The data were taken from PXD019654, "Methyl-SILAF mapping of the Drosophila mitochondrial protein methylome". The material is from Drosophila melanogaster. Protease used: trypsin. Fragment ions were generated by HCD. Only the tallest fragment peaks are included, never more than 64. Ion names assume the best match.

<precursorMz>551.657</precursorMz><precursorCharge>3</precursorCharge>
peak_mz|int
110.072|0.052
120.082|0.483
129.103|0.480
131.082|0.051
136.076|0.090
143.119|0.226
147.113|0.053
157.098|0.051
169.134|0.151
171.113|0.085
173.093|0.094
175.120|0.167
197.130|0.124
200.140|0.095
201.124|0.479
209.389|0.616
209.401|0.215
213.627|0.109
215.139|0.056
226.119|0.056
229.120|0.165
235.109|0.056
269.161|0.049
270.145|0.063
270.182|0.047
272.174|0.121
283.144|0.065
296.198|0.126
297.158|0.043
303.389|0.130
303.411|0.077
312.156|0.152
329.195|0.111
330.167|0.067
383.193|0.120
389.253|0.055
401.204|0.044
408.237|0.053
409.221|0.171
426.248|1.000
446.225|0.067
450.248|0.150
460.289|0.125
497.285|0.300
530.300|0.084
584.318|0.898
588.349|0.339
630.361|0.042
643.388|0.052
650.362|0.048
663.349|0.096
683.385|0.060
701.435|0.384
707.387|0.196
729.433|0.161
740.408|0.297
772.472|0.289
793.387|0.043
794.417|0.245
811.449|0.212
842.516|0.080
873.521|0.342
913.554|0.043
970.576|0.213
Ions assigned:
120.08 → Imm-F
129.10 → GV-CO internal
157.10 → GV internal
169.13 → PV-CO internal
175.12 → y1
197.13 → PV internal
200.14 → b2
213.63 → y4++
235.11 → SF internal
296.20 → PVV internal
329.20 → y3
408.24 → y4-H2O
409.22 → y4-NH3
426.25 → y4
497.29 → y5
530.30 → PVVSF internal
584.32 → y6
643.39 → PVVSFI internal
683.39 → y7
701.44 → a7
729.43 → b7
740.41 → y8
794.42 → y9-NH3
811.45 → y9
842.52 → b8
913.55 → b9
970.58 → b10
Candidates, best first:
  AKPVVSFIAGVSAPPGR (near certain)
Elemental formula: C76H125N21O20
Explained intensity: 55%
Cleavages seen: 10 of 16
Protein: Succinate--CoA ligase [ADP/GDP-forming] subunit alpha, mitochondrial (Scsalpha1, Q94522)
Observed mass: 1651.949 Da
Order taken from the database: A1-K2, P3-F7, P15-G16